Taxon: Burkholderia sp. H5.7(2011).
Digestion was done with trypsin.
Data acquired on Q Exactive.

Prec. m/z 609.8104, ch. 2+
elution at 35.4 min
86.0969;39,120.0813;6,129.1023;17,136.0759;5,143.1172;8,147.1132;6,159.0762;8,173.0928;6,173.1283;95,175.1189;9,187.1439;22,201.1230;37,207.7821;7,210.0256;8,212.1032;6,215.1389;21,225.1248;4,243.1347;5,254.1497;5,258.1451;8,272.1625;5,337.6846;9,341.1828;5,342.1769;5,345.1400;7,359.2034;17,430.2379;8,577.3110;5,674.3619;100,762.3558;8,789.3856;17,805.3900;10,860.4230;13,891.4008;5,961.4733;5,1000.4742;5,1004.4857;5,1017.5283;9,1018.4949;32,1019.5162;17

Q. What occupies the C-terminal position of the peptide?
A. Arginine [R].

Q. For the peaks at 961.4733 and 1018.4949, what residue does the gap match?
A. Subtraction gives 57.0216, which matches the residue mass of glycine (G) (57.0215).

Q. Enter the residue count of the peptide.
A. 12 residues in total.

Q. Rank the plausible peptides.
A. SLGTADPFAPSR
Certainty: almost certain, 99%

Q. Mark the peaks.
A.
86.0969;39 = imm L/I,120.0813;6 = imm F,129.1023;17 = none,136.0759;5 = none,143.1172;8 = none,147.1132;6 = none,159.0762;8 = internal GT,173.0928;6 = internal TA,173.1283;95 = a2,175.1189;9 = y1,187.1439;22 = none,201.1230;37 = b2,207.7821;7 = none,210.0256;8 = none,212.1032;6 = none,215.1389;21 = none,225.1248;4 = none,243.1347;5 = none,254.1497;5 = internal LGT-H2O,258.1451;8 = b3,272.1625;5 = internal LGT,337.6846;9 = y6++,341.1828;5 = b4-H2O,342.1769;5 = y3-NH3,345.1400;7 = internal GTAD,359.2034;17 = y3,430.2379;8 = none,577.3110;5 = y5,674.3619;100 = y6,762.3558;8 = none,789.3856;17 = none,805.3900;10 = none,860.4230;13 = b9,891.4008;5 = none,961.4733;5 = y9,1000.4742;5 = none,1004.4857;5 = none,1017.5283;9 = none,1018.4949;32 = y10,1019.5162;17 = none

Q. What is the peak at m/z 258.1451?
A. The ion b3 accounts for m/z 258.1451: the first 3 residues (SLG), charge 1+.

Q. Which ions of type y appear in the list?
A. y1, y3, y5, y6, y9 and y10.

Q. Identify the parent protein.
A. Uncharacterized protein (C5615_17880, A0A2S8IQM2, Burkholderia cepacia), residues 24 to 35.

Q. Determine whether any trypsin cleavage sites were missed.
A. Missed sites: 0.